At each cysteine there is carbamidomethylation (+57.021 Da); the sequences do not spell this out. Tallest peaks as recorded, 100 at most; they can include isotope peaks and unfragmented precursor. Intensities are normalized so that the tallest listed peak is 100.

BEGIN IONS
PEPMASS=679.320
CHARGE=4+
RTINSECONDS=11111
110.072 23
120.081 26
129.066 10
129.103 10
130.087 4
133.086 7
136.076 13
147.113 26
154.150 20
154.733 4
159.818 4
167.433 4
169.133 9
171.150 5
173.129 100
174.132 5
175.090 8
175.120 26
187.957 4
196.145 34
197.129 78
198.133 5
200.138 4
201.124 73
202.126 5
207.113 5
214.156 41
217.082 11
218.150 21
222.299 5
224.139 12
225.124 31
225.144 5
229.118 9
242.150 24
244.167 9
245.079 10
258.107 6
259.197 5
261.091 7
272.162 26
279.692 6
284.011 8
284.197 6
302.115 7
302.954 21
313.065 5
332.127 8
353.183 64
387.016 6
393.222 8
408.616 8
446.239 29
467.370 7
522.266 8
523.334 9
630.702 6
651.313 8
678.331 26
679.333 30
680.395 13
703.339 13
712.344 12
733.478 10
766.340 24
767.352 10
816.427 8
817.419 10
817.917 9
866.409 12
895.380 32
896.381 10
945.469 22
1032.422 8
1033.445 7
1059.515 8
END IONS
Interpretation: QLQLDEDAELERQ[Deamidated]LHEDEEFAR, probability 0.55 or QLQ[Deamidated]LDEDAELERQLHEDEEFAR, probability 0.25
Localization is not certain.
Neutral mass: 2713.251 Da
Matched peaks (first sequence): 110.07 [imm(H)]; 120.08 [imm(F)]; 175.12 [y1]; 214.16 [a2]; 224.14 [b2-18]; 225.12 [b2-17]; 242.15 [b2]; 353.18 [b3-17]; 393.22 [y3]; 522.27 [y4]; 651.31 [y5]; 712.34 [b12-17^2]; 766.34 [y6]; 895.38 [y7]; 896.38 [y7+i]; 1032.42 [y8]

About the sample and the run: Organism of origin: Homo sapiens. Experimental condition: strain: HEK293T; material: cells; method: Q Exactive, data-dependent MS/MS. Peptides were produced with trypsin as the protease. Dissociation method: HCD.